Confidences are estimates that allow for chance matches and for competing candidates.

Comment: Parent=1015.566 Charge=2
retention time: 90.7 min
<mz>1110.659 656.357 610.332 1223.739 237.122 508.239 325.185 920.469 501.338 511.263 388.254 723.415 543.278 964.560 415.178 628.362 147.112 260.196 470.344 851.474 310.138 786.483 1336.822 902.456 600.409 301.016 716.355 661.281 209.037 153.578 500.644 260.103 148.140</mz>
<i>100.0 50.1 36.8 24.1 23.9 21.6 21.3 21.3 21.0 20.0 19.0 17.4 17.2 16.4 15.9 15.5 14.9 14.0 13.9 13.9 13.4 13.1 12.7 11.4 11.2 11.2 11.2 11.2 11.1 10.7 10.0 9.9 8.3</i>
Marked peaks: y_1 = 147.112, y_2 = 260.196, y_3 = 388.254, y_4 = 501.338, y_5 = 600.409, y_6 = 786.483, y_10 = 1110.659, y_11 = 1223.739, y_12 = 1336.822, b_4 = 508.239, b_8 = 920.469, b_8-H2O = 902.456, a_2 = 237.122, int(LPGG) = 325.185, int(DGEL) = 415.178, int(PGGIW) = 511.263, int(PGGIWV) = 610.332
Possible peptides: {"TYKDGELLPGGIWVIQLK": 0.99}
Modifications: none
Formula: C96H152N22O26
Calculated mass: 2029.1248 Da
Explained intensity: 63%
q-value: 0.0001
Protein: Metallo-beta-lactamase domain-containing protein (NITMOv2_1319, A0A0K2GAX6)
Protein's organism: Nitrospira moscoviensis

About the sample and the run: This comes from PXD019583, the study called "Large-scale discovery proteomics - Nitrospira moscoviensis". The sample derives from Nitrospira moscoviensis. Sample details: run type: fraction series; strain: M-1; genome: NZ_CP011801.1; material: cells; medium: NOB mineral salts medium with nitrite; setting: membrane bioreactor, steady state; extract: soluble protein fraction, high pH reversed-phase fractionated; fraction: high pH fraction 7. The protease here was trypsin. MS used: Q Exactive.